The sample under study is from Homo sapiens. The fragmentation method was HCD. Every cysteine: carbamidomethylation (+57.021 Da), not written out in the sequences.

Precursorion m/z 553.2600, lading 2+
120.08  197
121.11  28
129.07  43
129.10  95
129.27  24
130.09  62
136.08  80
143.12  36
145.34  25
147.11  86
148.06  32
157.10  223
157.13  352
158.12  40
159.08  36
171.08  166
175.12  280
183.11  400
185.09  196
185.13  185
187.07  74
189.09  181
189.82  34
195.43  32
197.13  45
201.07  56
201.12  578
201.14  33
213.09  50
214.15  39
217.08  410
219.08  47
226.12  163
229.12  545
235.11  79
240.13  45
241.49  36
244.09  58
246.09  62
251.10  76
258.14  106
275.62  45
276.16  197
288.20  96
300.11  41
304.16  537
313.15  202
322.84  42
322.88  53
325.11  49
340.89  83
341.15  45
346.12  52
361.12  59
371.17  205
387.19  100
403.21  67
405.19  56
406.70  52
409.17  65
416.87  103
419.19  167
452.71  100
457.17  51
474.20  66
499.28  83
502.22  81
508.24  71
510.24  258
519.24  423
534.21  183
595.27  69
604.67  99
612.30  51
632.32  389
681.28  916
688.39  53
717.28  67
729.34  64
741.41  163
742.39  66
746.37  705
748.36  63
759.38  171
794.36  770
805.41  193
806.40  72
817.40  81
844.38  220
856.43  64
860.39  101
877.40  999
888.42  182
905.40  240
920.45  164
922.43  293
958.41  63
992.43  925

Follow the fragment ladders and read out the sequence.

With a charge of 2+, the precursor at m/z 553.2600 amounts to 1104.505 Da as a neutral molecule.

y-ion ladder, read starting at the C-terminus, from H2O plus a proton (19.018):
y1 147.11: +128.09 = K
y2 276.16: +129.05 = E
y3 405.19: +129.03 = E
y4 519.24: +114.05 = N
y5 632.32: +113.08 = L/I
y6 746.37: +114.05 = N
y7 877.40: +131.03 = M
y8 992.43: +115.03 = D
From the end of the y ladder to the whole peptide (MH+): 113.08 = L/I

In the b series, reading runs from the N-terminus and begins at a proton (1.007):
b2 229.12: +228.11 = a gap (could be D + L/I, or E + V, or M + P, in either order)
b4 474.20: +245.08 = a gap (could be M + N, in either order)

LDMNLNEEK is the matched peptide, and its calculated mass is 1104.512 Da. Note that the steps do not separate L from I.

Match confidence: highly likely
Ions assigned:
129.10 → y1-H2O
130.09 → y1-NH3
147.11 → y1
201.12 → a2
229.12 → b2
258.14 → y2-H2O
276.16 → y2
361.12 → internal-DMN
387.19 → y3-H2O
405.19 → y3
457.17 → b4-NH3
474.20 → b4
519.24 → y4
632.32 → y5
729.34 → y6-NH3
746.37 → y6
860.39 → y7-NH3
877.40 → y7
992.43 → y8